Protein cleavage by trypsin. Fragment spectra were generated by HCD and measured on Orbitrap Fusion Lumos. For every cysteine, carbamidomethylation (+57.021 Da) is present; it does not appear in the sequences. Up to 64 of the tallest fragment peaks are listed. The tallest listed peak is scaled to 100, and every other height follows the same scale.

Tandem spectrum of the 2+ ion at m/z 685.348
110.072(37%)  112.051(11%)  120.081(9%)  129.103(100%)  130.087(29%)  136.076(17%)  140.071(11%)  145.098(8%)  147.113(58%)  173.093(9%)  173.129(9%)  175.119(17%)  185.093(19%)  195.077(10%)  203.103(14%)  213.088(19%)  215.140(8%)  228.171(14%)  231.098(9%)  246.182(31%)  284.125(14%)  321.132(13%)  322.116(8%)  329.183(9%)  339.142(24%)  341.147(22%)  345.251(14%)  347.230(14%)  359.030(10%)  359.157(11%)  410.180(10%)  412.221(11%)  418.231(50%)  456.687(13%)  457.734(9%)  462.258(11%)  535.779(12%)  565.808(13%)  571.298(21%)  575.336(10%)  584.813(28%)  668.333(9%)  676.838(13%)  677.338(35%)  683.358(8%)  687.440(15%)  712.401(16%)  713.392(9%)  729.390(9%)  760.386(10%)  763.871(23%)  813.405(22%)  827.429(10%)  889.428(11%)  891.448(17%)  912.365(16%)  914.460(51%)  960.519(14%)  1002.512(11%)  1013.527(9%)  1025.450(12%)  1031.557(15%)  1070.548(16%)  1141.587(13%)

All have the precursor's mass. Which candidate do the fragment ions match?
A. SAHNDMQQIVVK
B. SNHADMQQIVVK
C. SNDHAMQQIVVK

Selected: B, SNHADMQQIVVK. The number of matched b and y ions is 8 for A, 11 for B and 7 for C.

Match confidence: confident
Peak labels: 129.103 y1-H2O, 147.113 y1, 110.072 H immonium, 246.182 y2, 130.087 y1-NH3, 584.813 y10²⁺, 339.142 b3, 912.365 b8, 1031.557 y9, 960.519 y8, 345.251 y3, 228.171 y2-H2O, 321.132 b3-H2O, 676.838 precursor-NH3²⁺, 456.687 b8²⁺, 1025.450 b9, 410.180 b4, 322.116 b3-NH3